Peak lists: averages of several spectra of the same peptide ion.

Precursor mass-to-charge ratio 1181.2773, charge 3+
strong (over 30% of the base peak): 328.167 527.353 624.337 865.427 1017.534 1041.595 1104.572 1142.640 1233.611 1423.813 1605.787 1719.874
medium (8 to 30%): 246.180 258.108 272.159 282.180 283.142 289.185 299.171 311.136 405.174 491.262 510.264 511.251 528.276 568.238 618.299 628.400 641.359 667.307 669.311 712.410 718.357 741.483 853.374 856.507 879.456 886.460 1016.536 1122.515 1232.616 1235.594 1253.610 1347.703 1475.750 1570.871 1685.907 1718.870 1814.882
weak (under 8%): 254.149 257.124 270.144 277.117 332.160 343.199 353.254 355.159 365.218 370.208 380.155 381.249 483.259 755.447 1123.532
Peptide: YFEQVADSVTLPVMLYN(+0.98)FPALTGQDLTPALVK (0.90)
PTMs: deamidation on N17
Backbone bonds with an ion: 15 of 31
Organism: Escherichia coli
Fragment annotation: 1423.813 y14, 527.353 y5, 1142.640 y11, 1041.595 y10, 328.167 internal PVM, 282.180 internal PAL, 283.142 a2, 628.400 y6, 1235.594 b11-H2O, 667.307 b5, 712.410 y14^2, 1122.515 b10-H2O, 405.174 internal FEQ, 272.159 internal LTG, 1685.907 y16, 1570.871 y15, 856.507 y8, 311.136 b2, 568.238 b4, 246.180 y2, 258.108 internal EQ, 299.171 internal QVA, 1253.610 b11, 741.483 y7, 853.374 b7, 381.249 internal PALV, 1123.532 b10-H2O+i, 277.117 internal FE, 254.149 internal LTG-H2O, 343.199 internal ALTG, 270.144 internal TPA

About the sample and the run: Sample species: Escherichia coli. Fragmented by HCD.